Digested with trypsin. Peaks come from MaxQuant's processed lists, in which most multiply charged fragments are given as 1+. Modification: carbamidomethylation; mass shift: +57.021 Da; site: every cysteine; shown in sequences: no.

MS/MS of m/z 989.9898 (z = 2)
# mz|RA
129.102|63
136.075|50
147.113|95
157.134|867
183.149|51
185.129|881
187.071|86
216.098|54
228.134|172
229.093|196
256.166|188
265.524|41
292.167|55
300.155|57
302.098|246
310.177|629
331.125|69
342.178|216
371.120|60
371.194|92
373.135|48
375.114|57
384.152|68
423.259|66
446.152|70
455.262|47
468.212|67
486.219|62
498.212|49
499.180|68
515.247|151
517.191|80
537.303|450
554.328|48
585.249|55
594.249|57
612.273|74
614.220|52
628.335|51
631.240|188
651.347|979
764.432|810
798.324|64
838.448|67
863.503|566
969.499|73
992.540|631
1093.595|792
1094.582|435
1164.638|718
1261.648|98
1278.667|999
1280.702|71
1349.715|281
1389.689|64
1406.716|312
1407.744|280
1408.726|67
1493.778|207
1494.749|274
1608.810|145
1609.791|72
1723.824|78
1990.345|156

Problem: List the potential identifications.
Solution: ALADN(deam)SGANATEVINNIYK 99%

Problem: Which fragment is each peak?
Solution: 147.113 -> y1, 310.177 -> y2, 423.259 -> y3, 537.303 -> y4, 651.347 -> y5, 764.432 -> y6, 863.503 -> y7, 992.540 -> y8, 1093.595 -> y9, 1164.638 -> y10, 1278.667 -> y11, 1349.715 -> y12, 1406.716 -> y13, 1493.778 -> y14, 1608.810 -> y15, 1723.824 -> y16, 185.129 -> b2, 256.166 -> b3, 371.194 -> b4, 486.219 -> b5, 129.102 -> y1-H2O, 292.167 -> y2-H2O, 1261.648 -> y11-NH3, 1389.689 -> y13-NH3, 468.212 -> b5-H2O, 612.273 -> b7-H2O, 798.324 -> b9-NH3, 157.134 -> a2, 187.071 -> internal AD, 216.098 -> internal SGA, 228.134 -> internal IN, 229.093 -> internal NN, 300.155 -> internal LAD, 302.098 -> internal ADN(deam), 331.125 -> internal N(deam)SGA, 342.178 -> internal INN, 375.114 -> internal DN(deam)SG, 455.262 -> internal INNI, 136.075 -> Y immonium

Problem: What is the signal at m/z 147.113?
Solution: The identity of the m/z 147.113 peak is y1: the last residue (K), charge 1+.

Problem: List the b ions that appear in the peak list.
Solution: b2, b3, b4 and b5.

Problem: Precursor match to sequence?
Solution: By calculation the m/z is 989.9895, which means an error of +0.4 ppm.

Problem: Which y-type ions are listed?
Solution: y1, y2, y3, y4, y5, y6, y7, y8, y9, y10, y11, y12, y13, y14, y15 and y16.